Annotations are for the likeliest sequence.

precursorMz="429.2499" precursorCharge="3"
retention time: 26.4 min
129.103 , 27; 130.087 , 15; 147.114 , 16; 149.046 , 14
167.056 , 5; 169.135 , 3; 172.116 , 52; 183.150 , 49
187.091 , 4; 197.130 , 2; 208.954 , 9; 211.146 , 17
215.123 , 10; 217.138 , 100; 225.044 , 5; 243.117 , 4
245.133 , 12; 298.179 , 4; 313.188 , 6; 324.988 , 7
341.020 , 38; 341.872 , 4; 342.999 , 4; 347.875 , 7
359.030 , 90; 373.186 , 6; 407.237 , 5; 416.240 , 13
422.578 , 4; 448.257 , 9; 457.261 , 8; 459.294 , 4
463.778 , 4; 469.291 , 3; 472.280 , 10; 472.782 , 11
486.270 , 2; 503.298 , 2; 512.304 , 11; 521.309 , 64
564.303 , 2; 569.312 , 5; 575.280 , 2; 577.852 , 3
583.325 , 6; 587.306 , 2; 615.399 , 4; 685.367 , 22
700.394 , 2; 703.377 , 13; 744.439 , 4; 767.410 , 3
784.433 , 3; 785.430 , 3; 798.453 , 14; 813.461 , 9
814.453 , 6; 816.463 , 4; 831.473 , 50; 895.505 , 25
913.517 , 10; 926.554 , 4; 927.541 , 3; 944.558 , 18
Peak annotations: 147.114 y1 | 459.294 y4 | 615.399 y5 | 744.439 y6 | 831.473 y7 | 416.240 y7++ | 944.558 y8 | 472.782 y8++ | 521.309 y9++ | 347.875 y9+++ | 577.852 y10++ | 245.133 b2 | 129.103 y1-H2O | 130.087 y1-NH3 | 813.461 y7-H2O | 814.453 y7-NH3 | 407.237 y7-H2O++ | 926.554 y8-H2O | 463.778 y8-H2O++ | 512.304 y9-H2O++ | 217.138 a2 | 183.150 internal LP-CO | 211.146 internal LP | 298.179 internal PLS | 313.188 internal PSK | 373.186 internal SER | 469.291 internal RPSK | 486.270 internal LSER | 583.325 internal PLSER
Leading candidate: MLPLSERPSKK
How sure: firm, 99%
Molecular formula: C56H100N16O16S; Error: +4.3 ppm; Matched intensity: 55%; Backbone bonds with an ion: 8 of 10; From protein: Interferon regulatory factor 2 (IRF2, P14316); Neutral mass: 1284.728 Da; Order not fixed by the main ion series: P8-K10

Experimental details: The sample derives from Homo sapiens. Digestion protease: trypsin. Fragment ions were generated by HCD.